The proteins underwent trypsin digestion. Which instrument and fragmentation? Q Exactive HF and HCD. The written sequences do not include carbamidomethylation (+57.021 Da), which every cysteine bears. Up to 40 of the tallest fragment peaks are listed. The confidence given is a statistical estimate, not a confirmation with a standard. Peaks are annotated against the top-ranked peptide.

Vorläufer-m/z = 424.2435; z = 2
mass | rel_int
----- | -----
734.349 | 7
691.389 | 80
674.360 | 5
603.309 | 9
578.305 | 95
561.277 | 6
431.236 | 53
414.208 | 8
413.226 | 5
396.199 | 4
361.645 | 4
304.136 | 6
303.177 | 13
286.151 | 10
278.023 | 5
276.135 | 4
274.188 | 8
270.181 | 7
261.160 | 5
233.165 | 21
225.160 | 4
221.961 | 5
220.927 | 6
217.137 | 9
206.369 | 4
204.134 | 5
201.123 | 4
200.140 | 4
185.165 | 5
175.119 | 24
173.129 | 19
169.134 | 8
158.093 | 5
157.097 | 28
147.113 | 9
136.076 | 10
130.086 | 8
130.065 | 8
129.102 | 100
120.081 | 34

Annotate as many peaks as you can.
ion	m/z
y1	175.12
y2	303.18
y3	431.24
y4	578.31
y5	691.39
b2	157.10
b3	270.18
y1-17	158.09
y2-17	286.15
y3-18	413.23
y3-17	414.21
y4-17	561.28
y5-17	674.36
a2	129.10
int(LF-28)	233.17
int(LF)	261.16
int(FQ)	276.14
F immonium	120.08

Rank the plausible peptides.
GVLFQQR, 0.99

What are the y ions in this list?
y1, y2, y3, y4 and y5.